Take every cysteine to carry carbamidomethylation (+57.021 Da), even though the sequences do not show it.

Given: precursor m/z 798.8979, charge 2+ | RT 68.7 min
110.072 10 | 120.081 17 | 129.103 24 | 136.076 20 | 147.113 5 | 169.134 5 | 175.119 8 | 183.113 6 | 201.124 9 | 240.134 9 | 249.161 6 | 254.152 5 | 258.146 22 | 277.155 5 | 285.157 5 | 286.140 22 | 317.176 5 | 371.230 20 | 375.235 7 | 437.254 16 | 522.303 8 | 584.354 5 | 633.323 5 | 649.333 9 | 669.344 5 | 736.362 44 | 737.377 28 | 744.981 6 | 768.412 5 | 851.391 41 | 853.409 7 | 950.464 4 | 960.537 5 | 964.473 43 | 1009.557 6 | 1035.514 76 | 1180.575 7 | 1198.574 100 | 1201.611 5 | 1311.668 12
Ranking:
1. GN[Deamidated]LIYAIDSPDVYR - very strong, 98%
Chemical formula: C72H109N17O24; Monoisotopic mass: 1595.7831 Da; Intensity explained: 67%; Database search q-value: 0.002; From protein: Nascent polypeptide-associated complex subunit alpha (EGD2, Q5ANP2); Organism: Candida albicans
Assigned peaks:
| m/z | ion |
|---|---|
| 175.119 | y1 |
| 437.254 | y3 |
| 649.333 | y5 |
| 736.362 | y6 |
| 851.391 | y7 |
| 964.473 | y8 |
| 1035.514 | y9 |
| 1198.574 | y10 |
| 1311.668 | y11 |
| 286.140 | b3 |
| 633.323 | b6 |
| 1180.575 | y10-H2O |
| 258.146 | a3 |
| 249.161 | int(IY-CO) |
| 277.155 | int(IY) |
| 136.076 | immonium Y |

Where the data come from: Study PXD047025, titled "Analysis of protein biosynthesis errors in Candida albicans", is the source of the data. Organism(s): Candida albicans. Recorded for this sample: strain: T0; genotype: wild type; material: cells; medium: YPD; time: exponential phase (OD 1.0-1.5). Proteins were subjected to digestion with trypsin. The instrument in this experiment was Q Exactive.